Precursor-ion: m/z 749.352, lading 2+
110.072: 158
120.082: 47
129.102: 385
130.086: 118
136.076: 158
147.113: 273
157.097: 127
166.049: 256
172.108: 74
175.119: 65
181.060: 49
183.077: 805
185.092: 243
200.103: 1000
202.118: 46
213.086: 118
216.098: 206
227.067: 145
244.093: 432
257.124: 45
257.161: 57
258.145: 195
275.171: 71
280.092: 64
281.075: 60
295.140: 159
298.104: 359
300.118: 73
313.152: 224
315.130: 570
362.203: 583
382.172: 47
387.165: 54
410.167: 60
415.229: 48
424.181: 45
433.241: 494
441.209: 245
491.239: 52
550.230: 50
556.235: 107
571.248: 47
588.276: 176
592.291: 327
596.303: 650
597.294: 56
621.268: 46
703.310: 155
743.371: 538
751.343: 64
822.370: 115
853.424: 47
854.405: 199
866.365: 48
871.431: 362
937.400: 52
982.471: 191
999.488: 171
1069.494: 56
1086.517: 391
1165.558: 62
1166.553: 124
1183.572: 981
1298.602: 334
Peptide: AQDPSQQFYASQK
P(correct): 99%
Modifications: none
Formula: C65H96N18O23
Theoretical neutral mass: 1496.6896 Da
From protein: Histidine kinase/HSP90-like ATPase domain-containing protein (DPMN_005153, A0A9D4MS56)
Protein positions: 670-682
Organism: Dreissena polymorpha
Neutral mass: 1496.689 Da
Residues whose order the peaks leave open: A1-Q2
Assignments:
110.072: 158 <?>
120.082: 47 <F immonium>
129.102: 385 <y1-18>
130.086: 118 <y1-17>
136.076: 158 <Y immonium>
147.113: 273 <y1>
157.097: 127 <int PS-28>
166.049: 256 <?>
172.108: 74 <a2>
175.119: 65 <?>
181.060: 49 <?>
183.077: 805 <b2-17>
185.092: 243 <int PS>
200.103: 1000 <b2>
202.118: 46 <?>
213.086: 118 <int DP>
216.098: 206 <int SQ>
227.067: 145 <?>
244.093: 432 <int QD>
257.124: 45 <int QQ>
257.161: 57 <y2-18>
258.145: 195 <y2-17>
275.171: 71 <y2>
280.092: 64 <?>
281.075: 60 <?>
295.140: 159 <int PSQ-18>
298.104: 359 <b3-17>
300.118: 73 <int DPS>
313.152: 224 <int PSQ>
315.130: 570 <b3>
362.203: 583 <y3>
382.172: 47 <?>
387.165: 54 <?>
410.167: 60 <?>
415.229: 48 <y4-18>
424.181: 45 <?>
433.241: 494 <y4>
441.209: 245 <int PSQQ>
491.239: 52 <y8-18^2>
550.230: 50 <?>
556.235: 107 <?>
571.248: 47 <?>
588.276: 176 <int PSQQF>
592.291: 327 <y10^2>
596.303: 650 <y5>
597.294: 56 <?>
621.268: 46 <?>
703.310: 155 <?>
743.371: 538 <y6>
751.343: 64 <int PSQQFY>
822.370: 115 <?>
853.424: 47 <y7-18>
854.405: 199 <y7-17>
866.365: 48 <?>
871.431: 362 <y7>
937.400: 52 <?>
982.471: 191 <y8-17>
999.488: 171 <y8>
1069.494: 56 <y9-17>
1086.517: 391 <y9>
1165.558: 62 <y10-18>
1166.553: 124 <y10-17>
1183.572: 981 <y10>
1298.602: 334 <y11>

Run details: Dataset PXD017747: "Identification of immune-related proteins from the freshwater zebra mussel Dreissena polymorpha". Sample from Dreissena polymorpha. Protease: trypsin. Instrument | Q Exactive HF.